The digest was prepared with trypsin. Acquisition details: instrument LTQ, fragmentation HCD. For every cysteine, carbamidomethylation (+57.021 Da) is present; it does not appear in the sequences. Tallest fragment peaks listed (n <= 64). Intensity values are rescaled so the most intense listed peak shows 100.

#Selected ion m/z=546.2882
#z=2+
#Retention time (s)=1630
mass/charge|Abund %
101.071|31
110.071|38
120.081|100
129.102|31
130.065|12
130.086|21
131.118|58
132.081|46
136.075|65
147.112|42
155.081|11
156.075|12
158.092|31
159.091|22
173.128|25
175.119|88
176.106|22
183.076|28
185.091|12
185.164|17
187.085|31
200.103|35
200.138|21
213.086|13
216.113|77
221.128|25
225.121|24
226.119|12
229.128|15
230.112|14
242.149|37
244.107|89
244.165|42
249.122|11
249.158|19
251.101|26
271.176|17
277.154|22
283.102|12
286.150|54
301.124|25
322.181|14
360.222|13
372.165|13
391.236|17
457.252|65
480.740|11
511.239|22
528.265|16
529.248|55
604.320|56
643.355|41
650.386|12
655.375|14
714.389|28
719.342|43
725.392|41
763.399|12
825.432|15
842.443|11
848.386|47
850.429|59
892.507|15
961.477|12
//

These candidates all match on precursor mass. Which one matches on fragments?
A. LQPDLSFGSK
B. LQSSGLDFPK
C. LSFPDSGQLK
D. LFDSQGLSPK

Answer: B

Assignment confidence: confident, 99%
Assignments: 101.071 (imm. Q); 120.081 (imm. F); 129.102 (y1-H2O); 130.086 (y1-NH3); 147.112 (y1); 225.121 (b2-NH3); 242.149 (b2); 244.165 (y2); 391.236 (y3); 480.740 (y9-H2O++); 763.399 (y7); 850.429 (y8)